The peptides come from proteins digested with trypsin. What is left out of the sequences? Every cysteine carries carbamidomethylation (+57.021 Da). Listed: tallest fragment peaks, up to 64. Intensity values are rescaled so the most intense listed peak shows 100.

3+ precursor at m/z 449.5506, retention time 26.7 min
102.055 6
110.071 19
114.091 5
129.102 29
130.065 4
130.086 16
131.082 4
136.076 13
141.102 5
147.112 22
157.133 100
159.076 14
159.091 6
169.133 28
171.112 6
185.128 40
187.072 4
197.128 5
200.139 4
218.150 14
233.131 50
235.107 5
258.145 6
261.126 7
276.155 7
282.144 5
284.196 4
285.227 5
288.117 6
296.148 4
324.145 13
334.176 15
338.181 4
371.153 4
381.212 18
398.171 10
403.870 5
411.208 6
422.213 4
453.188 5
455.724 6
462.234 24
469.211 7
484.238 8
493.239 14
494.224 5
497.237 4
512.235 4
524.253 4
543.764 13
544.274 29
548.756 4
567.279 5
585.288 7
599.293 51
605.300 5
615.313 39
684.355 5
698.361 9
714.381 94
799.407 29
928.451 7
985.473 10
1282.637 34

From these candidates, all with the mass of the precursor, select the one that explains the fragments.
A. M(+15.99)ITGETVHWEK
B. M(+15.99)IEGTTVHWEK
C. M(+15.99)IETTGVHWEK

A (M(+15.99)ITGETVHWEK).

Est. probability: 0.99
Marked peaks: 102.055 = Imm-E, 110.071 = Imm-H, 129.102 = y(1)-H2O, 130.086 = y(1)-NH3, 147.112 = y(1), 159.091 = Imm-W, 197.128 = b(2)-CH4SO, 233.131 = a(2), 258.145 = y(2)-H2O, 261.126 = b(2), 276.155 = y(2), 288.117 = internal TGE, 334.176 = a(3), 338.181 = internal TVH, 453.188 = internal HWE, 455.724 = y(7)-H2O^2+, 462.234 = y(3), 484.238 = y(8)-H2O^2+, 493.239 = y(8)^2+, 543.764 = y(9)^2+, 585.288 = b(6)-CH4SO, 599.293 = y(4), 684.355 = b(7)-CH4SO, 698.361 = y(5), 799.407 = y(6), 928.451 = y(7), 985.473 = y(8)